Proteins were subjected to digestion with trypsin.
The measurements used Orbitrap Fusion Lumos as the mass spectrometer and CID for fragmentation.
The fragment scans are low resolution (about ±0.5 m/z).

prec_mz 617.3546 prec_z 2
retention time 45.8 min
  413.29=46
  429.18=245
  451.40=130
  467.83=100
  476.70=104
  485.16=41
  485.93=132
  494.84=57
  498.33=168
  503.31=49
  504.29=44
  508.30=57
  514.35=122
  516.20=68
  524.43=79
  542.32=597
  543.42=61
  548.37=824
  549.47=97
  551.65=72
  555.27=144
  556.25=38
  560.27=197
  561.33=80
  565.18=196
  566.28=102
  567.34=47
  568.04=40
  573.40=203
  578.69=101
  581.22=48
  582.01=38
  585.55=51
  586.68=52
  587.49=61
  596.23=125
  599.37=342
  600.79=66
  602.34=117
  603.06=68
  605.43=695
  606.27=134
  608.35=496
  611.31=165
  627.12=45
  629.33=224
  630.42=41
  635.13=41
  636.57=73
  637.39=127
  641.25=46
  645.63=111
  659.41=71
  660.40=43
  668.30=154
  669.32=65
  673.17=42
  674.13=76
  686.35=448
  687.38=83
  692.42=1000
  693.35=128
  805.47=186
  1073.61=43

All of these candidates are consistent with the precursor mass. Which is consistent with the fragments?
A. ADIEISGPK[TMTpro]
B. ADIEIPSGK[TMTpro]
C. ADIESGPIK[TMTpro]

Candidate A. b and y ions matched to peaks: 12 for A, 9 for B and 8 for C.

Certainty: very high
Ions assigned: 451.40 is y1, 548.37 is y2, 605.43 is y3, 692.42 is y4, 805.47 is y5, 467.83 is y6²⁺, 429.18 is b4, 542.32 is b5, 629.33 is b6, 686.35 is b7, 587.49 is y3-H2O, 611.31 is b6-H2O, 668.30 is b7-H2O, 514.35 is a5, 608.35 is prec-H2O²⁺, 543.42 is b5 isotope, 549.47 is y2 isotope, 606.27 is y3 isotope, 630.42 is b6 isotope, 669.32 is b7-H2O isotope, 687.38 is b7 isotope, 693.35 is y4 isotope